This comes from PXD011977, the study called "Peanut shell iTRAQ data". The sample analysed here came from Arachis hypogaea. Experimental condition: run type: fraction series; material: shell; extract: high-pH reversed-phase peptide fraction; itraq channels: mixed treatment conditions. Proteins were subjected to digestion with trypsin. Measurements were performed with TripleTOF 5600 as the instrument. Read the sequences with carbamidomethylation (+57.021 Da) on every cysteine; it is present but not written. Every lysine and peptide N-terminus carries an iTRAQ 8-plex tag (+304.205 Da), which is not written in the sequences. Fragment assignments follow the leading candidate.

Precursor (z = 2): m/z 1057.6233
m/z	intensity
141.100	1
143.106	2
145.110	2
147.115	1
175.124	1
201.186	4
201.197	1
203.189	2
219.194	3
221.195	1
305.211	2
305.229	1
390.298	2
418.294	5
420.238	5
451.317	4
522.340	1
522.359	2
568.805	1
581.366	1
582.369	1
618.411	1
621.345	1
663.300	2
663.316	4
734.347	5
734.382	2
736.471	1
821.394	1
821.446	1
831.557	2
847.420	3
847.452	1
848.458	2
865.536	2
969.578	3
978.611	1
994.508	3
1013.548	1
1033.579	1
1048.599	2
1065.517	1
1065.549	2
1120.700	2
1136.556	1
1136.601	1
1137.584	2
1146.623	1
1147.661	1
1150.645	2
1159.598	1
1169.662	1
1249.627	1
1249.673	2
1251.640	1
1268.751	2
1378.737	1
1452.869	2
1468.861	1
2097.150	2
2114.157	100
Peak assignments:
451.32 y1+
522.36 y2+
865.54 y5+
978.61 y6+
1120.70 y8+
420.24 b1+
663.32 b3+
847.45 b5+
994.51 b6+
1065.55 b7+
1136.60 b8+
1249.67 b9+
1378.74 b10+
618.41 y3-NH3+
1048.60 p-H2O++
305.21 whole tag
Best hit: DQDAIFAAIETIAK
P(correct): 0.99
PTMs: only the fixed ones
Chemical formula: C81[13C]14H156N22[15N]2O29
Monoisotopic mass: 2113.1880 Da
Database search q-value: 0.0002
Observed mass: 2113.232 Da
Order taken from the database: Q2-D3, A4-I5, T11-I12